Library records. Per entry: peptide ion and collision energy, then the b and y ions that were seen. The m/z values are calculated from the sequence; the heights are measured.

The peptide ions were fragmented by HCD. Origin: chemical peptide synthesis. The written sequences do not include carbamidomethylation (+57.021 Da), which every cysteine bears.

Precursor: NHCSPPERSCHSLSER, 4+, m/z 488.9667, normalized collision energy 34
175.119 358 y1
252.109 638 b2
304.162 82 y2
364.688 60 y6^2+
391.194 790 y3
412.140 121 b3
453.214 75 y11^3+
485.565 584 y12^3+
499.172 132 b4
504.278 699 y4
514.576 131 y13^3+
591.310 724 y5
596.225 135 b5
613.245 167 b10^2+
630.791 149 y10^2+
679.318 999 y11^2+
681.775 74 b11^2+
727.844 814 y12^2+
771.360 142 y13^2+
851.375 85 y14^2+

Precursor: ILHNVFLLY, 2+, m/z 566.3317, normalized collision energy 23
182.081 535 y1
227.175 40 b2
295.165 333 y2
362.711 32 b6^2+
364.234 9 b3
408.249 22 y3
419.253 206 b7^2+
475.795 181 b8^2+
478.277 9 b4
555.318 14 y4
577.346 70 b5
724.414 223 b6
837.498 999 b7
905.488 4 y7
950.582 592 b8

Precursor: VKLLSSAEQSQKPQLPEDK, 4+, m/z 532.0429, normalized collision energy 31
147.113 119 y1
228.171 143 b2
244.621 107 y4^2+
262.140 386 y2
341.255 69 b3
350.224 33 b7^2+
390.544 26 y10^3+
391.182 43 y3
413.719 53 y7^2+
414.745 51 b8^2+
454.339 134 b4
476.244 24 y12^3+
477.766 235 y8^2+
478.774 46 b9^2+
488.235 988 y4
541.371 63 b5
541.796 57 y9^2+
585.312 999 y10^2+
586.320 211 b11^2+
601.319 180 y5
628.403 203 b6
649.341 597 y11^2+
676.032 47 y18^3+
699.440 315 b7
713.862 331 y12^2+
749.381 99 y13^2+
762.923 33 b14^2+
792.897 57 y14^2+
826.430 889 y7
828.483 218 b8
836.413 128 y15^2+
954.525 159 y8
956.541 38 b9
1169.616 25 y10

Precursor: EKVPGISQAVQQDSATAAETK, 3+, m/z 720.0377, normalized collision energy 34
147.113 183 y1
248.160 562 y2
258.145 332 b2
310.666 32 y6^2+
356.205 46 b7^2+
357.213 999 b3
377.203 207 y3
420.235 80 b8^2+
448.240 392 y4
454.266 63 b4
455.753 106 b9^2+
505.287 34 b10^2+
511.287 38 b5
519.277 372 y5
620.325 522 y6
624.372 194 b6
624.807 25 y12^2+
691.362 279 y7
778.394 478 y8
839.462 126 b8
893.421 629 y9
901.450 82 y18^2+
910.499 385 b9
1009.568 154 b10
1021.480 378 y10
1137.626 59 b11
1149.538 279 y11
1248.607 93 y12
1319.644 64 y13

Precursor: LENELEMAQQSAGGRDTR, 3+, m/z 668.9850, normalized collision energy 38
175.119 112 y1
243.134 267 b2
276.167 999 y2
357.177 125 b3
366.691 12 y7^2+
391.194 31 y3
410.207 16 y8^2+
474.236 24 y9^2+
486.219 65 b4
538.266 43 y10^2+
573.784 95 y11^2+
604.316 4 y5
639.304 190 y12^2+
661.338 17 y6
703.826 237 y13^2+
732.375 15 y7
760.368 184 y14^2+
819.407 25 y8
824.889 75 y15^2+
881.910 161 y16^2+
946.432 59 y17^2+
1058.482 36 b9
1075.524 7 y10
1146.561 6 y11
1277.602 5 y12

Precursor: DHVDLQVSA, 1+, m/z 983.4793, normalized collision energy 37
253.093 999 b2
352.162 312 b3
467.188 502 b4
580.273 150 b5
708.331 58 b6

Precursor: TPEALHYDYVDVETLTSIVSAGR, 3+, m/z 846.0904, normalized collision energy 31
175.119 72 y1
199.108 27 b2
232.140 60 y2
303.178 89 y3
390.210 349 y4
489.278 530 y5
595.280 33 b10^2+
602.362 281 y6
652.793 44 b11^2+
689.394 544 y7
702.328 32 b12^2+
766.849 56 b13^2+
790.442 999 y8
817.373 104 b14^2+
903.526 257 y9
924.439 41 b16^2+
1004.573 107 y10
1133.616 72 y11
1169.582 123 y21^2+
1189.552 129 b10
1403.648 63 b12
1532.690 35 b13
1633.738 38 b14

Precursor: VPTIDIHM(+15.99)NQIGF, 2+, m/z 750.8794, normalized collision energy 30
166.086 240 y1
197.128 374 b2
223.108 317 y2
298.176 229 b3
336.192 118 y3
411.260 57 b4
462.236 49 b8^2+
464.250 22 y4
519.258 214 b9^2+
526.287 152 b5
578.293 30 y5
583.287 999 b10^2+
639.371 54 b6
639.829 95 b11^2+
668.340 45 b12^2+
701.345 137 y12^2+
725.329 35 y6
776.430 91 b7
862.388 82 y7
923.466 42 b8
975.472 56 y8
1037.508 93 b9
1090.499 92 y9
1165.567 147 b10
1203.583 56 y10
1304.630 98 y11
1401.683 25 y12